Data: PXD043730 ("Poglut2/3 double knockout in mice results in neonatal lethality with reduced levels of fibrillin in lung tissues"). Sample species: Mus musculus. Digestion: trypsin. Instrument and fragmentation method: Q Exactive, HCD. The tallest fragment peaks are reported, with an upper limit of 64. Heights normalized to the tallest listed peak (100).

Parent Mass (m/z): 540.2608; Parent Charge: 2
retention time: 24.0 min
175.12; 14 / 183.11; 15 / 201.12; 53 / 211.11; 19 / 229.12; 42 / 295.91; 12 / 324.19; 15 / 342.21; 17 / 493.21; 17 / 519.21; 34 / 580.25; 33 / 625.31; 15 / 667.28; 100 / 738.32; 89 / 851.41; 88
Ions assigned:
y1 175.12
y4 493.21
y5 580.25
y6 667.28
y7 738.32
y8 851.41
b2 229.12
b2-H2O 211.11
b3-H2O 324.19
a2 201.12
Best match: EVLASSTC[+57.0215]GR
Match probability: 0.99
Modifications: carbamidomethylation on C8; Monoisotopic mass: 1078.5077 Da; Intensity explained: 83%; Bonds covered: 6 of 9; Source protein: Netrin-3 (Ntn3, Q9R1A3); Residues: 52-61; Taxon: Mus musculus; Precursor neutral mass: 1078.507 Da